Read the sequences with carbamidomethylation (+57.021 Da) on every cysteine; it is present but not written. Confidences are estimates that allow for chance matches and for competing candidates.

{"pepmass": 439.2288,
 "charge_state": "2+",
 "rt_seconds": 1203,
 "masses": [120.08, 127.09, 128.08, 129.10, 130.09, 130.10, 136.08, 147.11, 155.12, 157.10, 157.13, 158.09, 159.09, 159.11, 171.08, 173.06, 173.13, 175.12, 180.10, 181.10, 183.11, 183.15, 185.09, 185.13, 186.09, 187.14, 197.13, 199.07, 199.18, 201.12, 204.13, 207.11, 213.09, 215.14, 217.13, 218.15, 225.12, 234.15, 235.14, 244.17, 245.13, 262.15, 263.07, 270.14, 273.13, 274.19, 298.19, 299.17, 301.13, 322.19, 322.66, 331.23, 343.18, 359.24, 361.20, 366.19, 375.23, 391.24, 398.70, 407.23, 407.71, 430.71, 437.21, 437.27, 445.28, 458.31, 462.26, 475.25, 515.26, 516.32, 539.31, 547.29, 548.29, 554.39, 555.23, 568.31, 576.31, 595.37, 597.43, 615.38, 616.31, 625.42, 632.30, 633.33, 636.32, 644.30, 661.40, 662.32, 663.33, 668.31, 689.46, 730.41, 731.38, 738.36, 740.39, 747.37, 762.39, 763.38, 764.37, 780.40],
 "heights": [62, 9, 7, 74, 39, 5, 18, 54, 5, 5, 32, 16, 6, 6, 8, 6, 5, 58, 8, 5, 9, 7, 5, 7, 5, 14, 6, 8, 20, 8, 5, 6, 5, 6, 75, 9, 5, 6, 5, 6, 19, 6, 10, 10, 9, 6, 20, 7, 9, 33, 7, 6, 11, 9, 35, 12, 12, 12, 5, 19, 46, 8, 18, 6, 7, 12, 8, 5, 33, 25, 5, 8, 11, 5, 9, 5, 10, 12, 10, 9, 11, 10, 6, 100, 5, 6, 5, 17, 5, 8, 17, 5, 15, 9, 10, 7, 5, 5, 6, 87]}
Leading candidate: M(ox)DVANLAK
P(correct): 90%
Chemical formula: C36H64N10O13S
Matched intensity: 19%
Backbone bonds with an ion: 7 of 7
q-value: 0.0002
Protein: Rac GTPase-activating protein 1 (RACGAP1, Q9H0H5)
Residues: 491-498
Taxon: Homo sapiens
Observed mass: 876.443 Da
Order not shown by the fragments: none
Annotation: y1 (147.11); y2 (218.15); y3 (331.23); y4 (445.28); y5 (516.32); y6 (615.38); y7 (730.41); b2 (263.07); y1-H2O (129.10); y1-NH3 (130.09); y2-NH3 (201.12); b2-CH4SO (199.07); prec-CH4SO(2+) (407.23); prec-NH3(2+) (430.71)
Apparently also in the isolation window: PFGNSISR, charge 2, m/z 439.23; its peaks: y1 (175.12); b2 (245.13); y2 (262.15); y3 (375.23); y4 (462.26); y5 (576.31); b6 (616.31); y6 (633.33); y7 (780.40)

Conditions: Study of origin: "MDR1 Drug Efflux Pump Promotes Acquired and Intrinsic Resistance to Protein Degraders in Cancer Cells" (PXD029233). Source organism: Homo sapiens. Sample details: strain: SUM159; material: cancer cells; resistance: MZ1-resistant; extract: total proteome. Protease used: trypsin. How were the ions fragmented? By HCD.